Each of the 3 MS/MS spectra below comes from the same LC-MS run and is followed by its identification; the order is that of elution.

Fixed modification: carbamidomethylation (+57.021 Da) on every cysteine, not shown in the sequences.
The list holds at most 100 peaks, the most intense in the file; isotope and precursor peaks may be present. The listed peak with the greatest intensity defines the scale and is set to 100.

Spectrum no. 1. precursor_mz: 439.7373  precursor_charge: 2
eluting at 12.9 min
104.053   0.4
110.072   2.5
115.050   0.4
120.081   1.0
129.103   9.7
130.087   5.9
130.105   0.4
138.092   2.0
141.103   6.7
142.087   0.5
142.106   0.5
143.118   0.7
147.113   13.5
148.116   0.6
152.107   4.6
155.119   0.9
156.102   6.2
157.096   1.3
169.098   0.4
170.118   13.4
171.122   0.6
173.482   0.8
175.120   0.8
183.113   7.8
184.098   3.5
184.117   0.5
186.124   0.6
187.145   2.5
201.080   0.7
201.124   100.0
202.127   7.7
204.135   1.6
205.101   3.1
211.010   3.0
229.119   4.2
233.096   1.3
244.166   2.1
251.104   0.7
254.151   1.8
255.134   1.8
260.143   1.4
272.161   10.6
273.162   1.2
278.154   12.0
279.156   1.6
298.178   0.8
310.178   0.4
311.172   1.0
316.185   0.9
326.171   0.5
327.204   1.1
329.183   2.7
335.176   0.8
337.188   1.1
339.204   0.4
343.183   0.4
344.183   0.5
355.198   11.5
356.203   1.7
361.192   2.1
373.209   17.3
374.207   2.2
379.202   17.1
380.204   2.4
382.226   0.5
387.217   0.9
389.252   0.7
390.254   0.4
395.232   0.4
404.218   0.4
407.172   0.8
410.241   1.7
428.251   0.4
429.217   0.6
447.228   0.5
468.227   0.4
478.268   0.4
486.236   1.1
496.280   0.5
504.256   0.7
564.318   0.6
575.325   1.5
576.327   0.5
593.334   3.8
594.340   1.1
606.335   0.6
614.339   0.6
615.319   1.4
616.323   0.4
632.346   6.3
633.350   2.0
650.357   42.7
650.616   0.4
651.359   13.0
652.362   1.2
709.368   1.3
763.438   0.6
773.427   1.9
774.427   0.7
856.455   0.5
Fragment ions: [(147.11, "y1"), (278.15, "y2"), (379.20, "y3"), (593.33, "y4"), (650.36, "y5"), (763.44, "y6"), (382.23, "y6 2+"), (229.12, "b2"), (129.10, "y1-H2O"), (130.09, "y1-NH3"), (260.14, "y2-H2O"), (361.19, "y3-H2O"), (575.33, "y4-H2O"), (632.35, "y5-H2O"), (201.12, "a2"), (205.10, "TM-CO internal"), (233.10, "TM internal"), (244.17, "GK(+86.04)-CO internal"), (272.16, "GK(+86.04) internal"), (355.20, "GK(+86.04)T-H2O internal"), (373.21, "GK(+86.04)T internal"), (429.22, "K(+86.04)TM-H2O internal"), (447.23, "K(+86.04)TM internal"), (104.05, "M immonium"), (130.11, "y1-H2O M+1"), (148.12, "y1 M+1"), (202.13, "a2 M+1"), (273.16, "GK(+86.04) internal M+1"), (279.16, "y2 M+1"), (356.20, "GK(+86.04)T-H2O internal M+1"), (380.20, "y3 M+1"), (576.33, "y4-H2O M+1"), (594.34, "y4 M+1"), (633.35, "y5-H2O M+1"), (651.36, "y5 M+1"), (652.36, "y5 M+2")]
Rank 1: DLGK(+86.04)TMK (prob. 90%)
Chemical formula: C37H67N9O13S
Cleavages seen: 6 of 6

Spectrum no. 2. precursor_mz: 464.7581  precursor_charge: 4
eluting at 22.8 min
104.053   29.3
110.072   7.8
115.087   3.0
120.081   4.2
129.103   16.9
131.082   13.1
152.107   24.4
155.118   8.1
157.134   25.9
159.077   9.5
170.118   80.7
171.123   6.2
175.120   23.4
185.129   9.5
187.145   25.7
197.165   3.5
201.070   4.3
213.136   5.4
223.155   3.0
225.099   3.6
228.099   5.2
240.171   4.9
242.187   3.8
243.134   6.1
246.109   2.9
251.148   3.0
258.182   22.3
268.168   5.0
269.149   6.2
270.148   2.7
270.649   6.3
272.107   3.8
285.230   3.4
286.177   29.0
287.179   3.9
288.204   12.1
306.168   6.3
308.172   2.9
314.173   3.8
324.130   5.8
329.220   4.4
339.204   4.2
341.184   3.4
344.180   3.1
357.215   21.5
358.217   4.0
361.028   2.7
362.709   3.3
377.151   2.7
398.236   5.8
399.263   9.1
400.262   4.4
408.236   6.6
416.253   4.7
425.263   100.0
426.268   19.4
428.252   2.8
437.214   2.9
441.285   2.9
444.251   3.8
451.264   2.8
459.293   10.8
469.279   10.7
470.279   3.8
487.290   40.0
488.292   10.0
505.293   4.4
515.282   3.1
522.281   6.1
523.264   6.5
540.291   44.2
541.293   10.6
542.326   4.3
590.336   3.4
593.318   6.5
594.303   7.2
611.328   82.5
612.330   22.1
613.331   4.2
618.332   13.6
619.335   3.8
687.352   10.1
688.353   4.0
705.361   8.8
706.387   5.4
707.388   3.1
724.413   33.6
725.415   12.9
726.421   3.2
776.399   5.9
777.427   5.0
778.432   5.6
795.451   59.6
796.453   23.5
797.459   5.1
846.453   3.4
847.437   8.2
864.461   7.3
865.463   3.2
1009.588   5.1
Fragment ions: [(175.12, "y1"), (288.20, "y2"), (425.26, "y3"), (213.14, "y3 2+"), (540.29, "y4"), (270.65, "y4 2+"), (611.33, "y5"), (306.17, "y5 2+"), (724.41, "y6"), (362.71, "y6 2+"), (795.45, "y7"), (1009.59, "y8"), (505.29, "y8 2+"), (864.46, "y16 2+"), (242.19, "b2"), (329.22, "b3"), (416.25, "b4"), (487.29, "b5"), (618.33, "b6"), (705.36, "b7"), (776.40, "b8"), (847.44, "b9"), (408.24, "y3-NH3"), (522.28, "y4-H2O"), (523.26, "y4-NH3"), (593.32, "y5-H2O"), (594.30, "y5-NH3"), (469.28, "b5-H2O"), (687.35, "b7-H2O"), (344.18, "b7-H2O 2+"), (459.29, "a5"), (590.34, "a6"), (131.08, "SA-CO internal"), (157.13, "AI-CO internal"), (159.08, "SA internal"), (185.13, "AI internal"), (228.10, "SSA-H2O internal"), (246.11, "SSA internal"), (258.18, "AK(+86.04)-CO internal"), (286.18, "AK(+86.04) internal"), (324.13, "ADH internal"), (357.22, "AAK(+86.04) internal"), (377.15, "SSAM internal"), (399.26, "K(+86.04)AI internal"), (428.25, "AAK(+86.04)A internal"), (437.21, "IADH internal"), (104.05, "M immonium"), (110.07, "H immonium"), (287.18, "AK(+86.04) internal M+1"), (358.22, "AAK(+86.04) internal M+1"), (426.27, "y3 M+1"), (470.28, "b5-H2O M+1"), (488.29, "b5 M+1"), (541.29, "y4 M+1"), (612.33, "y5 M+1"), (613.33, "y5 M+2"), (619.34, "b6 M+1"), (688.35, "b7-H2O M+1"), (725.42, "y6 M+1"), (726.42, "y6 M+2"), (796.45, "y7 M+1"), (797.46, "y7 M+2")]
Rank 1: KLSSAMSAAK(+86.04)AIADHIR (prob. 90%)
Chemical formula: C79H138N24O25S
Cleavages seen: 16 of 16

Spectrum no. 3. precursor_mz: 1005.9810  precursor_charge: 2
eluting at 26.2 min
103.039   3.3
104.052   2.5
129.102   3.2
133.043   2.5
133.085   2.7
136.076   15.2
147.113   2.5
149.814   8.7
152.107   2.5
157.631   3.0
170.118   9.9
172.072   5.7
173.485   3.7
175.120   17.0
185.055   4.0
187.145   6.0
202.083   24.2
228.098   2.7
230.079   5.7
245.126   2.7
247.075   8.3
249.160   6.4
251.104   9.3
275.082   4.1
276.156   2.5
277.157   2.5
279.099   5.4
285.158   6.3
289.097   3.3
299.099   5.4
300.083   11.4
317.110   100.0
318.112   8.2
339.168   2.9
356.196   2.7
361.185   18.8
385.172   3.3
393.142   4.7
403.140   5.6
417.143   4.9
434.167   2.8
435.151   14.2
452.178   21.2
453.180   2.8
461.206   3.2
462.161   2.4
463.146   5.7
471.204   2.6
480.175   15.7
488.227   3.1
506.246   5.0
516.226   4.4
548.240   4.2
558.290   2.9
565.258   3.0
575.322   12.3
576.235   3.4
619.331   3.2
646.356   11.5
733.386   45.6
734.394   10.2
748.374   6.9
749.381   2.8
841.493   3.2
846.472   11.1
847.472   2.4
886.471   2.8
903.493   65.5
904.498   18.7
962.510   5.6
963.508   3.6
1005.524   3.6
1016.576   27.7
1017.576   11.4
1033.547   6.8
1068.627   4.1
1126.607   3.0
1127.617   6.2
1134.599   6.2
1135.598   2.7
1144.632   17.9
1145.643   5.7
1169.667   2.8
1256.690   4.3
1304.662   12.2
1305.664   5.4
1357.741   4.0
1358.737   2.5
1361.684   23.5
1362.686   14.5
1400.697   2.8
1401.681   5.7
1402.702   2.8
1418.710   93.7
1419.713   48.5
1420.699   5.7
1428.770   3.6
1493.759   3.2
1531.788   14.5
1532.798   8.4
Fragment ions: [(175.12, "y1"), (361.19, "y3"), (575.32, "y4"), (646.36, "y5"), (733.39, "y6"), (846.47, "y7"), (903.49, "y8"), (1016.58, "y9"), (1144.63, "y10"), (1304.66, "y11"), (1361.68, "y12"), (1418.71, "y13"), (1531.79, "y14"), (202.08, "b2"), (317.11, "b3"), (480.18, "b4"), (558.29, "y4-NH3"), (886.47, "y8-NH3"), (1127.62, "y10-NH3"), (1400.70, "y13-H2O"), (1401.68, "y13-NH3"), (185.06, "b2-NH3"), (299.10, "b3-H2O"), (300.08, "b3-NH3"), (462.16, "b4-H2O"), (463.15, "b4-NH3"), (576.24, "b5-NH3"), (452.18, "a4"), (230.08, "ND internal"), (249.16, "YI-CO internal"), (251.10, "DY-CO internal"), (275.08, "GGC internal"), (277.16, "YI internal"), (279.10, "DY internal"), (289.10, "CQ internal"), (393.14, "NDY internal"), (403.14, "GGCQ internal"), (133.04, "C(cam) immonium"), (136.08, "Y immonium"), (318.11, "b3 M+1"), (453.18, "a4 M+1"), (734.39, "y6 M+1"), (847.47, "y7 M+1"), (904.50, "y8 M+1"), (1017.58, "y9 M+1"), (1145.64, "y10 M+1"), (1305.66, "y11 M+1"), (1362.69, "y12 M+1"), (1419.71, "y13 M+1"), (1532.80, "y14 M+1")]
Rank 1: SNDYIGGCQLGISAK(+86.04)GER (prob. 90%)
Chemical formula: C83H135N25O31S
Cleavages seen: 15 of 17

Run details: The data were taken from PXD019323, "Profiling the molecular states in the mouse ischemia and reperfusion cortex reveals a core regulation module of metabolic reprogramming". Organism(s): Mus musculus. The protease used was trypsin. Run on Q Exactive Plus, fragmented with HCD.